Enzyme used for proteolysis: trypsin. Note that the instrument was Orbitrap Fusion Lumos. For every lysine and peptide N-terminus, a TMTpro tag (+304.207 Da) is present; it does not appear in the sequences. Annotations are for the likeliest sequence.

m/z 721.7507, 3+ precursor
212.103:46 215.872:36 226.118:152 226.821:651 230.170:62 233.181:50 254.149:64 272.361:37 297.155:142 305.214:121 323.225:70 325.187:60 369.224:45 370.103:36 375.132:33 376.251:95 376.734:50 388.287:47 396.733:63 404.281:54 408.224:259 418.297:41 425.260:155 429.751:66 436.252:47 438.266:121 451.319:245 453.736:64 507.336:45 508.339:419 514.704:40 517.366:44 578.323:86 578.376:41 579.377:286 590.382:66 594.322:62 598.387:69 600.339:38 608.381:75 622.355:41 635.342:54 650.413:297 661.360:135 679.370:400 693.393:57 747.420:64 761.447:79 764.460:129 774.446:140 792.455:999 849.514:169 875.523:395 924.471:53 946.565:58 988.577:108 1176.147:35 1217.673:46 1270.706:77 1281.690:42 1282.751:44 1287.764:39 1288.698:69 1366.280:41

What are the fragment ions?
451.319 = y1 +K; 508.339 = y2 +G; 579.377 = y3 +A; 650.413 = y4 +A; 875.523 = y6 +PQ; 438.266 = y6^2; 946.565 = y7 +A; 376.251 = b1 +A; 578.323 = b2 +W(+15.99); 679.370 = b3 +T; 792.455 = b4 +I; 988.577 = b6 +PV; 1217.673 = b9 +GAT; 761.447 = y5-NH3; 429.751 = y6-NH3^2; 661.360 = b3-H2O; 774.446 = b4-H2O; 1270.706 = b10-H2O; 764.460 = a4; 226.118 = int(PQ); 254.149 = int(PVG); 297.155 = int(APQ); 325.187 = int(PVGA); 305.214 = intact tag

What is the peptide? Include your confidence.
AW(+15.99)TIPVGATAPQAAGK
How sure: fairly confident
Could also be: nothing close